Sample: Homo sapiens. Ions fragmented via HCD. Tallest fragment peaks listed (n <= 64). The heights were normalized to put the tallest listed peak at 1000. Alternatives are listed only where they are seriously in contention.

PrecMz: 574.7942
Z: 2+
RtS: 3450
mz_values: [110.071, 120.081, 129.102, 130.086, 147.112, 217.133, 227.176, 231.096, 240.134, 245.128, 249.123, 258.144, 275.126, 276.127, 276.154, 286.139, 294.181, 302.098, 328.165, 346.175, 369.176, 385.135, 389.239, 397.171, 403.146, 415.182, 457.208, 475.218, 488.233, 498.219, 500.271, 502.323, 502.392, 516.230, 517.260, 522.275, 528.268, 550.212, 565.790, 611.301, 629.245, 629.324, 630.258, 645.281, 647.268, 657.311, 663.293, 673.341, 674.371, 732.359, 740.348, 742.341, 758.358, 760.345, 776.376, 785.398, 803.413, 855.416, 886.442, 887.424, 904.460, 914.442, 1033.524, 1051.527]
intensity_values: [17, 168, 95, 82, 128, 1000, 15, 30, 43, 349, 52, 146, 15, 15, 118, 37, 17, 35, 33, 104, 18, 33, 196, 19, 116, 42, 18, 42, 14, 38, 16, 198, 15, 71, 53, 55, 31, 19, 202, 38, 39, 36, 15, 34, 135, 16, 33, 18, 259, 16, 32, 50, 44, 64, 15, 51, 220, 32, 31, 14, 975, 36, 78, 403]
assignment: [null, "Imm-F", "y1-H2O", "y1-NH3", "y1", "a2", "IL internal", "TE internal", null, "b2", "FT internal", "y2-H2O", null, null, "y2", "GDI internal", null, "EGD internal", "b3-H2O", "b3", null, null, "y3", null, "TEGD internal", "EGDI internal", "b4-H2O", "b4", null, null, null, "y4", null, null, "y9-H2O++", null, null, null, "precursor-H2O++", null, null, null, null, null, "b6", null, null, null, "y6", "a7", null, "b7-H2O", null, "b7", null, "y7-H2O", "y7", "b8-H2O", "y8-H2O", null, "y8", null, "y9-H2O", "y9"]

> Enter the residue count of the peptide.
It has 10 residues.

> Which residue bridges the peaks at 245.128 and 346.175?
Here the gap is 101.047, a match for threonine (T) with its residue mass of 101.048.

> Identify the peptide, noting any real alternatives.
PFTEGDILEK (confidence 0.99)

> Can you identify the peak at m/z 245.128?
The ion b2 accounts for m/z 245.128: the first 2 residues (PF), charge 1+.

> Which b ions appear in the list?
b2, b3, b4, b6 and b7.